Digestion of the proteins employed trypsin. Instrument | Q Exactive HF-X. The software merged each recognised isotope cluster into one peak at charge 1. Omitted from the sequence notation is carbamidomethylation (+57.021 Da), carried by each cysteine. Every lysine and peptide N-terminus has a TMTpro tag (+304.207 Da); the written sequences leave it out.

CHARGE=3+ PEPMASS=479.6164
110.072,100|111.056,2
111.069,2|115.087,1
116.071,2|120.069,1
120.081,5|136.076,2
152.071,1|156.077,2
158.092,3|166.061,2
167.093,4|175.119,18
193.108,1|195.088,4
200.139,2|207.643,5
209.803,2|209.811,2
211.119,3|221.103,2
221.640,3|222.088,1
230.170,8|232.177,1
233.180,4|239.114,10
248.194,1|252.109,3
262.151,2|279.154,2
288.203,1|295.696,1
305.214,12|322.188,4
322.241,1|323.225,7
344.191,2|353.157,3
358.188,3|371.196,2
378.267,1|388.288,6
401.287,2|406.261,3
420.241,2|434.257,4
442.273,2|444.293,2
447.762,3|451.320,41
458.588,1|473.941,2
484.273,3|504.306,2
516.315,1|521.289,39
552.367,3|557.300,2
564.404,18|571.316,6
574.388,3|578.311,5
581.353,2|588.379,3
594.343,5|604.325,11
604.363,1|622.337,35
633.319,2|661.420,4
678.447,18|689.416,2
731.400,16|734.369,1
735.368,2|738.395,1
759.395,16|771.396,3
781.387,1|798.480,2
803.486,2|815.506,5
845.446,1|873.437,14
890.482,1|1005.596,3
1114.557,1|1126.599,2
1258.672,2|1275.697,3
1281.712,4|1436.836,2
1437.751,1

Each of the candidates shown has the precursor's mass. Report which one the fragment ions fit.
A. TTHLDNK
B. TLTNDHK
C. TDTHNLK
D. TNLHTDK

C, namely TDTHNLK. Matches (b and y ions) = 2 for A, 3 for B, 9 for C and 2 for D.

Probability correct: 0.99
Fragment annotation: 110.072 [H immonium], 211.119 [internal TH-CO], 221.103 [internal TH-H2O], 239.114 [internal TH], 252.109 [internal HN], 305.214 [cleaved tag], 353.157 [internal THN], 371.196 [b4-H2O^2], 378.267 [a1], 406.261 [b1], 451.320 [y1], 473.941 [prec-NH3^3], 521.289 [b2], 564.404 [y2], 594.343 [a3], 604.325 [b3-H2O], 622.337 [b3], 661.420 [y3-NH3], 678.447 [y3], 731.400 [a4], 759.395 [b4], 798.480 [y4-NH3], 815.506 [y4], 845.446 [a5], 873.437 [b5], 1436.836 [prec]